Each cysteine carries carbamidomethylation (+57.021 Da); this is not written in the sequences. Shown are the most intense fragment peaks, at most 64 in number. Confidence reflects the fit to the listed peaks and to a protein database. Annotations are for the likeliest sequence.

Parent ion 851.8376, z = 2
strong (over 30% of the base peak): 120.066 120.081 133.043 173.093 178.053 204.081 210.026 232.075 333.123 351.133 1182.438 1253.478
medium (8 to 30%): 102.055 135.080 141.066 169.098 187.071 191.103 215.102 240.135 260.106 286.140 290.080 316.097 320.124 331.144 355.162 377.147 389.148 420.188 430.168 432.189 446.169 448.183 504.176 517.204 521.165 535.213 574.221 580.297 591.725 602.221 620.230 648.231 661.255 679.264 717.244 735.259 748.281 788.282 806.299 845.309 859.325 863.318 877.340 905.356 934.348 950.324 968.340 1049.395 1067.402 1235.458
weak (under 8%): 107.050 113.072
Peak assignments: y1 +T at 120.066, y2 +A at 191.103, y3 +C at 351.133, b3 +DGF at 320.124, b4 +G at 377.147, b5 +A at 448.183, b6 +S at 535.213, b8 +GS at 679.264, b10 +CE at 968.340, b11 +V at 1067.402, b12 +D at 1182.438, b13 +A at 1253.478, y1-18 at 102.055, y2-18 at 173.093, y3-18 at 333.123, y4-18 at 432.189, b5-18 at 430.168, b6-18 at 517.204, b7-18 at 574.221, b8-18 at 661.255, b10-18 at 950.324, b11-18 at 1049.395, b13-18 at 1235.458, a5 at 420.188, DA internal at 187.071, CA-28 internal at 204.081, VD internal at 215.102, CA internal at 232.075, VC internal at 260.106, VDA internal at 286.140, CE internal at 290.080, AVC internal at 331.144, CEV internal at 389.148, DAVC internal at 446.169, CEVD internal at 504.176, Imm-F at 120.081, Imm-C(cam) at 133.043
Call: DGFGASGSCEVDAVCAT [confident]
Mass error: -0.2 ppm
Intensity explained: 69%
Backbone bonds with an ion: 12 of 16
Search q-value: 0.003
Cleavage: one end was not made by the enzyme
Stretches of unproven order: D1-F3, G7-S8, C9-E10

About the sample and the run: The protein sample was treated with trypsin for digestion. The spectra come from Q Exactive, and fragmentation was by HCD.